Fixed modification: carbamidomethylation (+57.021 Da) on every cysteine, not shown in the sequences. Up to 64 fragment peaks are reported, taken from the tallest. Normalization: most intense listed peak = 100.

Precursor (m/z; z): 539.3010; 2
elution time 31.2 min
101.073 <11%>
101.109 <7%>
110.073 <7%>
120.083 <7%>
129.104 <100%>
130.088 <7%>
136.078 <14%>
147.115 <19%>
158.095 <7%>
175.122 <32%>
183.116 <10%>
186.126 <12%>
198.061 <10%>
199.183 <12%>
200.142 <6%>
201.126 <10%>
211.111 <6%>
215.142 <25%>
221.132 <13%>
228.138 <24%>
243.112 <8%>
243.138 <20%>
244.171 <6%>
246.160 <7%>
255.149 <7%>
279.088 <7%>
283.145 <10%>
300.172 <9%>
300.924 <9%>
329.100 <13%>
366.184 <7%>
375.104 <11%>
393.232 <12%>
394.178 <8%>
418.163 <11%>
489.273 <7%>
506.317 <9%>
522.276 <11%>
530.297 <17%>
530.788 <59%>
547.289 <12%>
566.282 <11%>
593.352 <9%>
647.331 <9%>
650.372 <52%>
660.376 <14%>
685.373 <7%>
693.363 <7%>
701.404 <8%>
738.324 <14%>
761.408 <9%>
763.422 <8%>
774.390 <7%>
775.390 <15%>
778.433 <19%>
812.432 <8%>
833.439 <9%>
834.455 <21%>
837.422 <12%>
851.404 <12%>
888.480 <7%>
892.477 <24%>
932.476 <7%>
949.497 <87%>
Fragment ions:
m/z 175.122: y1
m/z 246.160: y2
m/z 393.232: y3
m/z 506.317: y4
m/z 593.352: y5
m/z 650.372: y6
m/z 778.433: y7
m/z 892.477: y8
m/z 949.497: y9
m/z 186.126: b2
m/z 300.172: b3
m/z 685.373: b7
m/z 158.095: y1-NH3
m/z 761.408: y7-NH3
m/z 932.476: y9-NH3
m/z 283.145: b3-NH3
m/z 101.109: a1
m/z 530.297: precursor-H2O 2+
m/z 530.788: precursor-NH3 2+
m/z 183.116: int SI-H2O
m/z 201.126: int SI
m/z 243.112: int NQ
m/z 101.073: immonium Q
m/z 120.083: immonium F
Call: KGNQGSIFAR
How sure: very high, 99%
Other candidates: none found
Mods: none; Chemical formula: C46H76N16O14; Theoretical neutral mass: 1076.5727 Da; Matched intensity: 45%

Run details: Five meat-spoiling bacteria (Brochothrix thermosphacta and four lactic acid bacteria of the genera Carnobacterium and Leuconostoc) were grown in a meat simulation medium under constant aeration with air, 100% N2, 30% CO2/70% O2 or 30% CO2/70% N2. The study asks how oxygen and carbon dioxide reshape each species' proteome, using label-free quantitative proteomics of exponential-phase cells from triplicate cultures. Recorded for this sample: material: bacterial cells; medium: meat simulation medium; time: exponential growth phase. Enzymatic digestion was performed using trypsin. Setup: Q Exactive HF-X, HCD.